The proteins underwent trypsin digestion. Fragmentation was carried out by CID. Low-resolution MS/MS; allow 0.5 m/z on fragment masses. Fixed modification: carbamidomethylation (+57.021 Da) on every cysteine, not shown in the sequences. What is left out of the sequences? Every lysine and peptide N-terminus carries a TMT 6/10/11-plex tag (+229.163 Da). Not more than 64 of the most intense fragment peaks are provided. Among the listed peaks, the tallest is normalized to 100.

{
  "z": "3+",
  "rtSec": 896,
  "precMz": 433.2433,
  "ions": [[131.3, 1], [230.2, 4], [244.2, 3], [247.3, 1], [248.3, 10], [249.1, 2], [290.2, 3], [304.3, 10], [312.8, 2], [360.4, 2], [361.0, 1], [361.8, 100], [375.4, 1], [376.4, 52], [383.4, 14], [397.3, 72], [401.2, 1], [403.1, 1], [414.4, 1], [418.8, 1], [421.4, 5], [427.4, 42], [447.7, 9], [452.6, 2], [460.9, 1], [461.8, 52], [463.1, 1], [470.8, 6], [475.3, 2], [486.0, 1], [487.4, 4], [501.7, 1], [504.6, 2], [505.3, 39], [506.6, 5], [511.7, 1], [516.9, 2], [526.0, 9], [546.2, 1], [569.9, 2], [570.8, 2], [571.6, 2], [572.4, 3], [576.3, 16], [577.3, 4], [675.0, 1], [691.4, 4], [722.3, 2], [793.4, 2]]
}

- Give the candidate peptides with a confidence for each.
  GAFSNSEK, probability 90%

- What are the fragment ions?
  397.3 is y_5 2+ or b_6 2+, 461.8 is b_7 2+, 376.4 is y_1, 427.4 is precursor-H2O 3+, 505.3 is y_2 or b_3, 470.8 is y_6 2+

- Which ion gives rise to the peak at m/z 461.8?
  The identity of the m/z 461.8 peak is b_7 2+: the first 7 residues (GAFSNSE), charge 2+.

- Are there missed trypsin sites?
  No missed sites.